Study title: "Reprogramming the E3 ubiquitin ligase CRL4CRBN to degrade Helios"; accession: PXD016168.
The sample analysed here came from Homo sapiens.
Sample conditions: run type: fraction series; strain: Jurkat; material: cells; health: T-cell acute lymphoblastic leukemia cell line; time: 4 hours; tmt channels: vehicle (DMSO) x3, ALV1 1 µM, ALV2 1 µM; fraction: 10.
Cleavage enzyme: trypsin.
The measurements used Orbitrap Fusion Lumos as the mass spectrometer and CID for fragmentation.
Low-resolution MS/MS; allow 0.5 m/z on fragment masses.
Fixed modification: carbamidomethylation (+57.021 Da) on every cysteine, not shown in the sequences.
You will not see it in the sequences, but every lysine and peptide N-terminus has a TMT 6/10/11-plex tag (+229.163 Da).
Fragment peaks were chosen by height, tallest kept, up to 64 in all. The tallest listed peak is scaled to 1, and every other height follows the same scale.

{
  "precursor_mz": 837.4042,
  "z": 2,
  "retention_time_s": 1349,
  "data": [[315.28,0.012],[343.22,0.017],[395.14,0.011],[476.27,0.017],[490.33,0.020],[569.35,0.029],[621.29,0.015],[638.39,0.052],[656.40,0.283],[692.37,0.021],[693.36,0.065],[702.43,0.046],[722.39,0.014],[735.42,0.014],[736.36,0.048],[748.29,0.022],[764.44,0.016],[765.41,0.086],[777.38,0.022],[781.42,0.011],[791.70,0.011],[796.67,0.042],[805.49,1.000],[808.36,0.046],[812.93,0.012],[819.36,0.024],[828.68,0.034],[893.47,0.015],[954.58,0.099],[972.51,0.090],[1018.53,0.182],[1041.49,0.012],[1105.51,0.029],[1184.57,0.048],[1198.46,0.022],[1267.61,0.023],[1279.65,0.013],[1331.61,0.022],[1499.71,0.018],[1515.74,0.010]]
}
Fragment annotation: 656.40: y6, 972.51: y9, 1331.61: y12, 490.33: b2, 702.43: b4, 1018.53: b7, 1105.51: b8, 1499.71: b12, 638.39: y6-H2O, 954.58: y9-H2O, 315.28: a1, 828.68: precursor-H2O^2
Call: IM(+15.99)PDSNDSPPAER
Assignment confidence: almost certain
Next best: none close
Mods: oxidation on M2
Monoisotopic mass: 1672.7929 Da
Cleavages seen: 6 of 12
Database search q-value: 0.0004
Taxon: Homo sapiens
Precursor neutral mass: 1672.794 Da
Order not fixed by the main ion series: P3-D4, S5-D7, P9-E12